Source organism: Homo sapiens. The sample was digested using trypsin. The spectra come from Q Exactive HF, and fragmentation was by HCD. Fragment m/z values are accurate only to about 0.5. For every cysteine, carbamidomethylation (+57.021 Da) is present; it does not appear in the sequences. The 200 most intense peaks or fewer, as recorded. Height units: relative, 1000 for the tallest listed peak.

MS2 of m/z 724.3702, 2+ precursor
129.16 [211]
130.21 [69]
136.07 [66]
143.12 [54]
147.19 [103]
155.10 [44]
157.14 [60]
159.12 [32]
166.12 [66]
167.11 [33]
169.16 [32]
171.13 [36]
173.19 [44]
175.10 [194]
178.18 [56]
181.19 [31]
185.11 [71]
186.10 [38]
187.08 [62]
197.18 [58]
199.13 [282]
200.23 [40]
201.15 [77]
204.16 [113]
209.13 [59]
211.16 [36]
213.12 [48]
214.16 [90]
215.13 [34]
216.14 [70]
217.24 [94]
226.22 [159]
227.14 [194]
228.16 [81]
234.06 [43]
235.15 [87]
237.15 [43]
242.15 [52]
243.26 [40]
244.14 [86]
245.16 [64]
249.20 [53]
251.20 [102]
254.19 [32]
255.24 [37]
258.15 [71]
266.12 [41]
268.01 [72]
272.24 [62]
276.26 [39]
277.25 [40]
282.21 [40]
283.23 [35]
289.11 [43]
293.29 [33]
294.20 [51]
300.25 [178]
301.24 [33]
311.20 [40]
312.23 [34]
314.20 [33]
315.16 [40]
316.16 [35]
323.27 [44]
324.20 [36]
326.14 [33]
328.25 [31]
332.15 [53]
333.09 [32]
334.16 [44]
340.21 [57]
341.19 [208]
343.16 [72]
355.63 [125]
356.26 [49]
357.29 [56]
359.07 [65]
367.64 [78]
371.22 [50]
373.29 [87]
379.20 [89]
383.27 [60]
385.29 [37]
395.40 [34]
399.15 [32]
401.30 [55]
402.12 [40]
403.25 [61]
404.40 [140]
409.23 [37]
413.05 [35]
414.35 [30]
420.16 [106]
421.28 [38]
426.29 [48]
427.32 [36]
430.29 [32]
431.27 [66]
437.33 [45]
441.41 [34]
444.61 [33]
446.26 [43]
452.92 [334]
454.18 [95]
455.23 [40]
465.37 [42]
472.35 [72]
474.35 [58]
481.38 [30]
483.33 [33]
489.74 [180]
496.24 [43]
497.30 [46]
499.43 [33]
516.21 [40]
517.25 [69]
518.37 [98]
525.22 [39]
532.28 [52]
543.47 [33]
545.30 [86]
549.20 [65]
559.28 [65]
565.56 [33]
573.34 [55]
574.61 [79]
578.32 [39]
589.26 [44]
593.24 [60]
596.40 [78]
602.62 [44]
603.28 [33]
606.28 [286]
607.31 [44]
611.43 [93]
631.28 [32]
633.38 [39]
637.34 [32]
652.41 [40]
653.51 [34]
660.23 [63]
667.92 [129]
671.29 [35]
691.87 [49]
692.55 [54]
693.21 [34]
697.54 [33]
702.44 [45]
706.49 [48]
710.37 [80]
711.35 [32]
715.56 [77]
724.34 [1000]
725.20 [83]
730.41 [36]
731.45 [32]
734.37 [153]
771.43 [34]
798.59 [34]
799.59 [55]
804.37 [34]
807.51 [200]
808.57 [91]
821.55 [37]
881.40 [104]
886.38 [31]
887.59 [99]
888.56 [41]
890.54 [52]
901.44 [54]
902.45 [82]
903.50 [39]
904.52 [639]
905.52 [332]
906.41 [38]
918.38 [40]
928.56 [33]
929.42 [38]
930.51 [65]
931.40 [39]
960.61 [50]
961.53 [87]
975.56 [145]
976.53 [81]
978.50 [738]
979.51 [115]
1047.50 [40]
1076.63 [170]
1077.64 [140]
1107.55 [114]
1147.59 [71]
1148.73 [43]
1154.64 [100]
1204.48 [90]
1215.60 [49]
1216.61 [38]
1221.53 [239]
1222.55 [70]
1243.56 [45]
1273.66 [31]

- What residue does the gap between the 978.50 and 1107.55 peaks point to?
  A gap of 129.05 fits glutamate (E), residue mass 129.04.

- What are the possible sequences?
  {"ILNEPFKGEMNR": 0.99}

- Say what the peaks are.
  978.50: y8; 606.28: y5; 199.13: a2; 1221.53: y10; 341.19: b3; 227.14: b2; 175.10: y1; 489.74: y8^2; 734.37: y6; 667.92: y11^2; 979.51: y8 13C; 1107.55: y9; 420.16: y3; 881.40: y7; 611.43: y10^2; 367.64: y6^2; 715.56: p-H2O^2; 1222.55: y10 13C; 549.20: y4; 157.14: y1-H2O; 209.13: b2-H2O; 607.31: y5 13C; 323.27: b3-H2O; 589.26: y5-NH3; 289.11: y2; 421.28: y3 13C; 1273.66: b11

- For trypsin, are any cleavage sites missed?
  1 missed: after K7.

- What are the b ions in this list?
  b2, b3 and b11.